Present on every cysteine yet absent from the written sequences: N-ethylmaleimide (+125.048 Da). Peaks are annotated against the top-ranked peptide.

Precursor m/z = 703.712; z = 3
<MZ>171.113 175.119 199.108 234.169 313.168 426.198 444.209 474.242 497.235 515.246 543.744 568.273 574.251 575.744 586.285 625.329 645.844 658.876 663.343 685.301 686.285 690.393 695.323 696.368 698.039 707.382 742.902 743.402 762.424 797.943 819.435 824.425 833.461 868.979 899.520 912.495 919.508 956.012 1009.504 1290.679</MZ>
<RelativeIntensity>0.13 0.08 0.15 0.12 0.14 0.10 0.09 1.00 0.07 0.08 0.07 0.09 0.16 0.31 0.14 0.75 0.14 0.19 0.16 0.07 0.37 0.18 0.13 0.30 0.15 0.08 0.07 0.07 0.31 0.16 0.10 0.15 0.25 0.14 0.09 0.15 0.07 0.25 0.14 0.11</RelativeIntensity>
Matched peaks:
ion	m/z
y6	625.33
y6^2+	313.17
y7 +A	696.37
y8 +Q	824.43
y10 +GQ	1009.50
y13 +PAI	1290.68
y13^2+	645.84
y15^2+ +PK[Label:13C(6)15N(2)]	762.42
y16^2+ +A	797.94
y17^2+ +A	833.46
y18^2+ +A	868.98
y19^2+ +S	912.50
y20^2+ +S	956.01
b2 +TP	199.11
b5 +SSA	444.21
b6 +A	515.25
b7 +A	586.29
b15^2+	707.38
b16^2+ +A	742.90
b5-H2O	426.20
b6-H2O	497.24
b7-H2O	568.27
a2	171.11
precursor-NH3^3+	698.04
internal-PK[Label:13C(6)15N(2)]	234.17
b16^2+ isotope	743.40
Candidate peptides:
1) TPSSAAAPK[Label:13C(6)15N(2)]PAIGQQAPASGQR[Label:13C(6)15N(4)] (near certain)
Monoisotopic mass: 2108.1093 Da | Share of listed intensity explained: 59% | Backbone bonds with an ion: 11 of 21 | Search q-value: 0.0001 | From protein: CP60 (Map60, Q24147) | Protein's organism: Drosophila melanogaster | Neutral mass: 2108.114 Da

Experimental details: The sample analysed here came from Drosophila melanogaster. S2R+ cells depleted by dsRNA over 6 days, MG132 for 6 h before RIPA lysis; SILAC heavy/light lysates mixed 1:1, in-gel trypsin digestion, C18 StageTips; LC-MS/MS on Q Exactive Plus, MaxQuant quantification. Sample conditions: strain: S2R+; material: cells; silac mix: Hakai knockdown (heavy) vs lacZ control knockdown (light), forward. Digestion enzyme: trypsin. The fragmentation method was HCD, and the measurements were made on Q Exactive Plus.